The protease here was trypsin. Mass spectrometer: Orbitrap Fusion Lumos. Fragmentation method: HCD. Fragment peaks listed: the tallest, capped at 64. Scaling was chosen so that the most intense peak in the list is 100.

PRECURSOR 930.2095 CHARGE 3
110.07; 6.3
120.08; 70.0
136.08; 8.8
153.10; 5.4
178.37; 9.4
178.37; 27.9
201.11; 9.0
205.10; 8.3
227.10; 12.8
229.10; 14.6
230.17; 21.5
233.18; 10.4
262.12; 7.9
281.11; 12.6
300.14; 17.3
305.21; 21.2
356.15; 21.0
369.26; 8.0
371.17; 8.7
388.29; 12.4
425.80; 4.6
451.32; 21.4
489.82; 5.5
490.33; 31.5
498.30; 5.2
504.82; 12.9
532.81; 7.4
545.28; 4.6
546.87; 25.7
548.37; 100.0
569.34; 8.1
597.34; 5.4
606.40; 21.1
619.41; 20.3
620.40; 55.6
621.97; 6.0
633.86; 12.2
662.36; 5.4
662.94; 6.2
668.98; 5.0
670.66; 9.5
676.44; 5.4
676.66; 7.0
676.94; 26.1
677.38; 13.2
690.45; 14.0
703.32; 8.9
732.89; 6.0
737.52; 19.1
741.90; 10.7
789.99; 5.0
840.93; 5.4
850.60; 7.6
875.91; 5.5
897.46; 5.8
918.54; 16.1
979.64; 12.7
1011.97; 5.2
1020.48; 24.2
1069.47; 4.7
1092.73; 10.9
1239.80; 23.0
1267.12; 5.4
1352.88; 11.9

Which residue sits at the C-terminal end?
Lysine, written K.

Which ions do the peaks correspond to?
y1+ at 451.32; y2+ at 548.37; y3+ at 619.41; y4+ at 690.45; y6+ at 918.54; b1+ at 737.52; b1++ at 369.26; b2+ at 850.60; b2++ at 425.80; b3+ at 979.64; b3++ at 490.33; b4+ at 1092.73; b4++ at 546.87; b5+ at 1239.80; b5++ at 620.40; b6+ at 1352.88; b6++ at 676.94; b8++ at 789.99; int(PM-CO) at 201.11; int(PE) at 227.10; int(PM) at 229.10; int(PMA) at 300.14; int(PEE) at 356.15; int(PMAA) at 371.17; imm(F) at 120.08; imm(Y) at 136.08; cleaved tag at 305.21

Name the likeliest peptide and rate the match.
#1 [TMTpro]-K[TMTpro]LELFLPEEYPMAAPK[TMTpro]: 0.99

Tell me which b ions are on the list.
b1, b2, b3, b4, b5, b6 and b8.

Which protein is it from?
Ubiquitin-conjugating enzyme E2 N (Ube2n, P61089), residues 53 to 68.

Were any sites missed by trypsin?
Count: 1. Location: after K1.

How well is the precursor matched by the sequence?
The error is 0.0 ppm relative to the theoretical m/z of 930.2095.